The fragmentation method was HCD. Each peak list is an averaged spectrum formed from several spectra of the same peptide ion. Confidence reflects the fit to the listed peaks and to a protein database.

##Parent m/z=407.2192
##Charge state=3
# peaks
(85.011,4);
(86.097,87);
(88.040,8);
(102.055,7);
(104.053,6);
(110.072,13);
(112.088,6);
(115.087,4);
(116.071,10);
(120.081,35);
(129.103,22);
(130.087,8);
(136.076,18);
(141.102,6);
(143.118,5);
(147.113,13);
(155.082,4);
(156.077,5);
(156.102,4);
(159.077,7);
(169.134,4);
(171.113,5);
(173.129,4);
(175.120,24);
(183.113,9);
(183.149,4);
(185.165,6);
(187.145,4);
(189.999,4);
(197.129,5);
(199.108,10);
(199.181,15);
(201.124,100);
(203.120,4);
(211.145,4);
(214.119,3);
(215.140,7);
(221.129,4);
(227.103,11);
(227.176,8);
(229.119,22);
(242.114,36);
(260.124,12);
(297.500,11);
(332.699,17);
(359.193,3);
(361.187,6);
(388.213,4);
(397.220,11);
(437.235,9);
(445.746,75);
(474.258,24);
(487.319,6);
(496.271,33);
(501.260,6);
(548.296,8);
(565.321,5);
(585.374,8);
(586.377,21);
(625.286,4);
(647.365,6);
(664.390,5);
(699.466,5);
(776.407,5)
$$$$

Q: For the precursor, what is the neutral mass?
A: 1218.636 Da [(m/z − 1.00728) × 3].

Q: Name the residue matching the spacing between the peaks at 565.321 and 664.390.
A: The residue mass of valine (V) is 99.068, which matches the gap of 99.069.

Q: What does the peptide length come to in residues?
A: Residue count: 10.

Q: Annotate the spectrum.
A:
175.120 → y1
565.321 → y4
664.390 → y5
332.699 → y5²⁺
397.220 → y6²⁺
445.746 → y7²⁺
297.500 → y7³⁺
496.271 → y8²⁺
229.119 → b2
548.296 → y4-NH3
647.365 → y5-NH3
776.407 → y6-NH3
388.213 → y6-H2O²⁺
437.235 → y7-NH3²⁺
88.040 → a1
201.124 → a2
171.113 → internal TP-CO
187.145 → internal LT-CO
197.129 → internal LT-H2O
199.108 → internal TP
215.140 → internal LT
227.103 → internal PE
86.097 → Imm-L/I
102.055 → Imm-E
112.088 → Imm-R-NH3
120.081 → Imm-F

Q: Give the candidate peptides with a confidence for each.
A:
1. DLTPEVSFRR - very high, 99%